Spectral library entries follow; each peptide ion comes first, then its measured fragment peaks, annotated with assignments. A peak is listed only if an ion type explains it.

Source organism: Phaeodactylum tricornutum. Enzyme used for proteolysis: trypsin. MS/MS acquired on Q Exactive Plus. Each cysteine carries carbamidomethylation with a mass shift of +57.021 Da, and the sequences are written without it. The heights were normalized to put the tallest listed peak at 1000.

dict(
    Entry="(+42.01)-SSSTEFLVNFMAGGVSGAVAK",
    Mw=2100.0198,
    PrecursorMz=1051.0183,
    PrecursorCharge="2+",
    productMz=[516.194, 681.266, 534.199, 745.417, 1208.615, 816.454, 387.151, 532.307, 947.495, 1094.559, 1307.679, 794.356, 1154.558, 317.218, 147.112, 1420.781, 218.149, 445.278, 1191.600, 405.163, 663.253, 286.105, 631.365, 200.139, 242.151, 688.393],
    i=[1000, 523, 500, 472, 469, 402, 356, 339, 325, 291, 287, 165, 135, 130, 124, 117, 110, 102, 97, 89, 89, 87, 82, 76, 70, 70],
    label=["b(5)-H2O", "b(6)", "b(5)", "y(9)", "y(13)", "y(10)", "b(4)-H2O", "y(6)", "y(11)", "y(12)", "y(14)", "b(7)", "b(10)", "y(3)", "y(1)", "y(15)", "y(2)", "y(5)", "y(13)-NH3", "b(4)", "b(6)-H2O", "b(3)-H2O", "y(7)", "y(2)-H2O", "internal AVA", "y(8)"]
)
How sure: 99%